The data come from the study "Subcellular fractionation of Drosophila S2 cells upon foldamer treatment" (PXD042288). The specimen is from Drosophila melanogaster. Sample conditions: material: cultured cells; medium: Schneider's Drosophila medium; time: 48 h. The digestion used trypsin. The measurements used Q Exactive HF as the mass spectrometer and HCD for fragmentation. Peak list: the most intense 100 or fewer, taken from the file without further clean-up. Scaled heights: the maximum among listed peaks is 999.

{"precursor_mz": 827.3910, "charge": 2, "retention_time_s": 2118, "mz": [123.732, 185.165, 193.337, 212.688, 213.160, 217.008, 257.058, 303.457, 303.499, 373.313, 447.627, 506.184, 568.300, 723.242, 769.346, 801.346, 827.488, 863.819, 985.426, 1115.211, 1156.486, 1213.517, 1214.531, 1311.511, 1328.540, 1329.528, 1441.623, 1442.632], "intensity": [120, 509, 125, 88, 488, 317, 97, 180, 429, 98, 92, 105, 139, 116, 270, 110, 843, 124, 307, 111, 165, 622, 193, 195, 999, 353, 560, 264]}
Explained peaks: 769.35 is y6; 985.43 is y8 +SE; 1156.49 is y10 +GN; 1213.52 is y11 +G; 1328.54 is y12 +D; 1441.62 is y13 +I; 213.16 is b2 +VI; 1311.51 is y12-NH3; 185.17 is a2; 1214.53 is y11 13C; 1442.63 is y13 13C
Assignment: VIIDGGNSEYQDTSR
How sure: probable
Mods: none
Molecular formula: C68H108N20O28
Calculated mass: 1652.7642 Da
Explained intensity: 57%
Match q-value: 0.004
From protein: 6-phosphogluconate dehydrogenase, decarboxylating (Pgd, P41572)
Location: 98-112
Organism: Drosophila melanogaster
Cleavage: one end was not made by the enzyme
Residues the ladder does not order: V1-I2, G6-N7, S8-E9, Y10-R15